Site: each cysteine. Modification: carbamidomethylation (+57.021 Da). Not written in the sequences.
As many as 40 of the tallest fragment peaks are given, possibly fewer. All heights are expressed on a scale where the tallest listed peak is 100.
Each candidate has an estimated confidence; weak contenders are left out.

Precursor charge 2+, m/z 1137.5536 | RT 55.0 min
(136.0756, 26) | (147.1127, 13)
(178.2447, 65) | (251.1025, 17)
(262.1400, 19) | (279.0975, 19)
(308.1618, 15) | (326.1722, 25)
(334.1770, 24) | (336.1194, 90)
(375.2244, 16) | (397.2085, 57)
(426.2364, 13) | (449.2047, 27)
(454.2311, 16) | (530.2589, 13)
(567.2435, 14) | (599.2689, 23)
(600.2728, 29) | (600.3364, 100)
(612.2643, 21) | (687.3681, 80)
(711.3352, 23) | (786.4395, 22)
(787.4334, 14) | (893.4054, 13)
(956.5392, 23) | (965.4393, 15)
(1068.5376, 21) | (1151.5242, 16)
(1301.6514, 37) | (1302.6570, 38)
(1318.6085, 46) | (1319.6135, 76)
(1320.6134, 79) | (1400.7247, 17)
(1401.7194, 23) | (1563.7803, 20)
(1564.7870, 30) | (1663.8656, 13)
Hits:
* DYGLYVYVTEDGIVSPQIDK (45%)
* DYGLYVYVTEDGLVSPQIDK (45%)
I/L variants: identical fragment masses.
Fragment ions, assuming the first:
  136.0756 imm. Y
  147.1127 y1
  251.1025 a2
  262.1400 y2
  279.0975 b2
  334.1770 int(YGL)
  336.1194 b3
  375.2244 y3
  426.2364 int(SPQI)
  449.2047 b4
  454.2311 int(PQID)
  600.3364 y5
  612.2643 b5
  687.3681 y6
  711.3352 b6
  786.4395 y7
  956.5392 y9
  1301.6514 y12
  1302.6570 y12 M+1
  1400.7247 y13
  1401.7194 y13 M+1
  1563.7803 y14
  1564.7870 y14 M+1

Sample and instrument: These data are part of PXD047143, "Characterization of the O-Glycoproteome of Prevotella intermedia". Sample: Prevotella intermedia ATCC 25611 = DSM 20706. Conditions of this sample: strain: ATCC 25611. Enzymatic digestion was performed using trypsin. The instrument used was Orbitrap Fusion Lumos.